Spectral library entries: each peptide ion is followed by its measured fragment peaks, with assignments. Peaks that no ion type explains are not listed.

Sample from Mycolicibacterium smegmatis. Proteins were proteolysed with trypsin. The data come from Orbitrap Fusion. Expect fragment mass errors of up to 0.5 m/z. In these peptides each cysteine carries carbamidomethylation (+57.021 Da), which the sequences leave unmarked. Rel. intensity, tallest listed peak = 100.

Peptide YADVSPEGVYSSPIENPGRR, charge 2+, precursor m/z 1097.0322
175.1 26 y1
350.1 16 b3
468.3 6 y4-NH3
485.3 8 y4
581.4 6 y5-H2O
582.3 6 y5-NH3
599.4 12 y5
716.5 36 y13++
819.4 7 b8
829.6 27 y15++
873.2 15 y16++
922.7 100 y17++
980.3 12 y18++
1088.3 23 prec-H2O++
1258.7 7 y11-NH3
Reliability: almost certain

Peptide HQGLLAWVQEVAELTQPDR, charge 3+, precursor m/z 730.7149
159.1 68 imm. W
175.1 73 y1
258.1 60 y4++
266.1 17 b2
370.2 22 y3-NH3
387.2 90 y3
388.2 18 y3 M+1
403.9 28 b7++
436.3 17 b4
453.4 22 b8++
515.3 41 y4
549.3 30 b5
581.7 27 b10++
616.3 89 y5
617.4 30 y5 M+1
620.4 76 b6
621.3 31 b6 M+1
778.5 18 a7
806.4 89 b7
807.4 50 b7 M+1
858.5 53 y7
859.4 32 y7 M+1
905.5 57 b8
906.5 33 b8 M+1
929.5 100 y8
930.5 56 y8 M+1
1028.5 37 y9
1029.6 29 y9 M+1
1033.6 18 b9
1157.6 25 y10
1158.6 23 y10 M+1
1162.6 28 b10
1163.6 20 b10 M+1
1285.6 15 y11
Reliability: almost certain